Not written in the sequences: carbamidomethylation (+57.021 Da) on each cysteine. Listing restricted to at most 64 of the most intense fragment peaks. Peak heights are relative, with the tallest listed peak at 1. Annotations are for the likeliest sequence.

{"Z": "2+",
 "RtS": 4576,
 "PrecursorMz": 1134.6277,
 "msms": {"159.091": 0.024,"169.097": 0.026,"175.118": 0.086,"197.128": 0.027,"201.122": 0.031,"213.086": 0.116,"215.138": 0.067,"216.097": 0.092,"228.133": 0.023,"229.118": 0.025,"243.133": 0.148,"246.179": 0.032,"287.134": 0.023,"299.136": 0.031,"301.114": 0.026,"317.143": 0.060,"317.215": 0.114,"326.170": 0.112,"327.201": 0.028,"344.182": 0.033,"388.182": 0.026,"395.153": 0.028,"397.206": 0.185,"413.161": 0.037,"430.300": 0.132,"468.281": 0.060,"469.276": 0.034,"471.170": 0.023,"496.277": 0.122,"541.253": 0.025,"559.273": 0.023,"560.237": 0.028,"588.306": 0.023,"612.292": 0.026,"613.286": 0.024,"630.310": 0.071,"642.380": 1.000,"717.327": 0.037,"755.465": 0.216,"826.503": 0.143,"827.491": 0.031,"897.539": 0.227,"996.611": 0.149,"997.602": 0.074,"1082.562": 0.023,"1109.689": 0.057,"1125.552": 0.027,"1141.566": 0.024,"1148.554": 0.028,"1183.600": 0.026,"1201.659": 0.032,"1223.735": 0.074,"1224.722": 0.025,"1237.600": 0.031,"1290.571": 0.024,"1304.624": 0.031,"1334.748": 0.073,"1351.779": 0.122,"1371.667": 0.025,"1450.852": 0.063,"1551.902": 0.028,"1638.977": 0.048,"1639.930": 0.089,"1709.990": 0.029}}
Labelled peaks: {"y6": 642.380, "y9": 897.539, "y7": 755.465, "int AIPD": 397.206, "y10": 996.611, "b2": 243.133, "y8": 826.503, "y4": 430.300, "y13": 1351.779, "int PDLAV": 496.277, "int PD": 213.086, "y3": 317.215, "b3-H2O": 326.170, "int SQ": 216.097, "y12": 1223.735, "y13-NH3": 1334.748, "b6": 630.310, "a2": 215.138, "y14": 1450.852, "int TSQ": 317.143, "y11": 1109.689, "b7": 717.327, "b3": 344.182, "y2": 246.179, "int TSQ-H2O": 299.136, "int TV": 201.122, "y17": 1709.990, "y15": 1551.902, "int NLV": 327.201, "b6-H2O": 612.292, "int TSQA": 388.182, "b5-H2O": 541.253, "int DL": 229.118, "b6-NH3": 613.286, "b11-H2O": 1141.566, "b5": 559.273, "int SQA": 287.134, "int VQ": 228.133}
Shortlist: {"LETSQASTVQNLVAAIPDLAVK": 0.99}
Elemental formula: C99H170N26O34
Precursor mass error: +1.6 ppm
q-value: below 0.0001
Organism: Phaeodactylum tricornutum
Observed mass: 2267.241 Da
Residues the ladder does not order: L1-E2, S4-Q5, P17-D18, V21-K22

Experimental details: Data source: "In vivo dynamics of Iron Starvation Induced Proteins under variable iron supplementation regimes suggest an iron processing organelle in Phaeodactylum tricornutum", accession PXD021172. Taxon: Phaeodactylum tricornutum. Sample conditions: material: cells. The digest was prepared with trypsin. MS/MS acquired on Q Exactive Plus.